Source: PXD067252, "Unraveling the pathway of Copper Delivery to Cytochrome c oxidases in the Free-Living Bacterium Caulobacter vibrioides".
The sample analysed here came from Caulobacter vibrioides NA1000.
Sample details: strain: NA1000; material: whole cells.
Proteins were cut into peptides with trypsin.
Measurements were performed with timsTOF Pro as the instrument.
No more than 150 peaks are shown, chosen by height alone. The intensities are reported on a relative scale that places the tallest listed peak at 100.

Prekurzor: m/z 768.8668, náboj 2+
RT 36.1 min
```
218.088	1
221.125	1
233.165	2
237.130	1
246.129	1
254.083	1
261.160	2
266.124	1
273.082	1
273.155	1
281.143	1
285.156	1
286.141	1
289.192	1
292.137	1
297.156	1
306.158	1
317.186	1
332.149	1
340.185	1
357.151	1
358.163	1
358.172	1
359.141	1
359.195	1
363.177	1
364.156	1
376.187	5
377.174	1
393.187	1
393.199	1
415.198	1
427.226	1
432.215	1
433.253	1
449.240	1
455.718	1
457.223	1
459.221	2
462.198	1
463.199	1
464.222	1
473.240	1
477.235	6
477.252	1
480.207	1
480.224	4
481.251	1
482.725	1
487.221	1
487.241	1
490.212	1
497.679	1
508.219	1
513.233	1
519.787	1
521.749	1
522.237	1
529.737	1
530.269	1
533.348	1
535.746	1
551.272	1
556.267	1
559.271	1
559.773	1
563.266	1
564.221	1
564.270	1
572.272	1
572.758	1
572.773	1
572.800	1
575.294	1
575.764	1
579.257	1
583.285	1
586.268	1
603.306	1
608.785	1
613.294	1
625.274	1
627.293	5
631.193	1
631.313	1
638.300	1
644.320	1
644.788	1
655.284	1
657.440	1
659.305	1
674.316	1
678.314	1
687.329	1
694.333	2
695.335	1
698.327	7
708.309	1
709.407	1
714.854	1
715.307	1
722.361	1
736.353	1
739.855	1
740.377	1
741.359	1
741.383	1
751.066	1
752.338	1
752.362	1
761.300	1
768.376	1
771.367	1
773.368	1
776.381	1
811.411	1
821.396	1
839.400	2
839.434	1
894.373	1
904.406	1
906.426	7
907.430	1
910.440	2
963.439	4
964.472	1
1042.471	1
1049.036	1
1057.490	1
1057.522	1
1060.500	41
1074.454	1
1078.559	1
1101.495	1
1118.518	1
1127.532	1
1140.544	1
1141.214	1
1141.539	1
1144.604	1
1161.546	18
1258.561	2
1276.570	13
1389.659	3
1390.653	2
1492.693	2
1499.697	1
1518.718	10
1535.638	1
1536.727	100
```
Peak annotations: 306.158 [y2] | 393.187 [y3] | 480.224 [y4] | 627.293 [y5] | 698.327 [y6] | 906.426 [y8] | 963.439 [y9] | 1060.500 [y10] | 1161.546 [y11] | 1276.570 [y12] | 1389.659 [y13] | 261.160 [b2] | 376.187 [b3] | 477.235 [b4] | 631.313 [b6] | 839.400 [b8] | 910.440 [b9] | 1057.522 [b10] | 752.338 [y7-NH3] | 521.749 [y10-H2O 2+] | 522.237 [y10-NH3 2+] | 572.272 [y11-H2O 2+] | 572.758 [y11-NH3 2+] | 1258.561 [y12-H2O] | 358.172 [b3-H2O] | 459.221 [b4-H2O] | 613.294 [b6-H2O] | 821.396 [b8-H2O] | 233.165 [a2] | 449.240 [a4] | 811.411 [a8] | 1536.727 [parent] | 266.124 [int(GHA)] | 363.177 [int(PGHA)] | 572.773 [y11-H2O 2+ M+1] | 907.430 [y8 M+1] | 1390.653 [y13 M+1]
Sequences that fit:
* FLDTPGHAAFSSMR 0.99
Modifications: none
Calculated monoisotopic mass: 1535.7191 Da
Share of listed intensity explained: 80%
Bonds covered: 11 of 13
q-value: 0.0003
Source protein: Translation initiation factor IF-2 (infB, Q9AC25)
Protein positions: 559-572
Observed mass: 1535.719 Da
Termini: one end was not made by the enzyme